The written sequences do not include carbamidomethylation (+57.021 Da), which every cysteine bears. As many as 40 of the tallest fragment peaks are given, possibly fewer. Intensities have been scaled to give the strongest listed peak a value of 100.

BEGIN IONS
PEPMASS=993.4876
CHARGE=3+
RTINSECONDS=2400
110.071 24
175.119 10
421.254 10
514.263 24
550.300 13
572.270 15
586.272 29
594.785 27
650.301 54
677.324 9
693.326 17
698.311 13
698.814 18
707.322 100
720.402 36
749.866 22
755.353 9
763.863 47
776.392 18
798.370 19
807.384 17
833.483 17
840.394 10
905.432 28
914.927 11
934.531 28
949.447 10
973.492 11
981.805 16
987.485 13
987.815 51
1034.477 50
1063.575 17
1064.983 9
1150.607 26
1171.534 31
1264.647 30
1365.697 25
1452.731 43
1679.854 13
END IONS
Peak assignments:
y1 +R	175.119
y3 +VF	421.254
y4 +E	550.300
y6 +GI	720.402
y7 +L	833.483
y8 +T	934.531
y9 +E	1063.575
y10 +S	1150.607
y11 +N	1264.647
y12 +T	1365.697
y13 +S	1452.731
y15 +NL	1679.854
b4	514.263
b5 +Y	677.324
b6 +V	776.392
b7 +E	905.432
b8 +E	1034.477
b9 +H	1171.534
b9 2+	586.272
b10 2+ +Q	650.301
b11 2+ +N	707.322
b12 2+ +L	763.863
b13 2+ +S	807.384
b15 2+ +TN	914.927
b11-H2O 2+	698.311
b11-NH3 2+	698.814
b12-NH3 2+	755.353
b13-H2O 2+	798.370
precursor-H2O 3+	987.485
precursor-NH3 3+	987.815
Imm-H	110.071
Candidate: ERLDYVEEHQNLSTNSETLGIEVFR (0.99)
Mods: none; Theoretical neutral mass: 2977.4417 Da; Precursor error: -0.3 ppm; Explained intensity: 86%; Precursor neutral mass: 2977.441 Da

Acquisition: MS/MS on Orbitrap Fusion ETD, fragmentation by HCD. Origin: chemical peptide synthesis.